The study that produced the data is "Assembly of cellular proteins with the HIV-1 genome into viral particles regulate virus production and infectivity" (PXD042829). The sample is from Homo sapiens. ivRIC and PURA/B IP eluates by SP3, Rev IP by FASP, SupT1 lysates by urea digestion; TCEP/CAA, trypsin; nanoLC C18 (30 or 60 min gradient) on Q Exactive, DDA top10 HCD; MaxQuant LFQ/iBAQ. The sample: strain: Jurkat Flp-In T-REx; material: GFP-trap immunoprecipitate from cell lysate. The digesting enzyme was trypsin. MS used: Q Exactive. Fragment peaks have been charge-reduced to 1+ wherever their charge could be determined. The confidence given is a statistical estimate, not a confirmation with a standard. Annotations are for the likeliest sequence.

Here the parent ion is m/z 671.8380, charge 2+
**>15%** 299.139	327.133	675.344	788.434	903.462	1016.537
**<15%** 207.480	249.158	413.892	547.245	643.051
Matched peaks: y4+ at 547.25, y5+ at 675.34, y6+ at 788.43, y7+ at 903.46, y8+ at 1016.54, b2+ at 327.13, a2+ at 299.14
Top hit: YYLDLKENQ[+0.9840]R
Estimated probability: 55%
Runners-up: YYLDLKEN[+0.9840]QR (prob. 35%)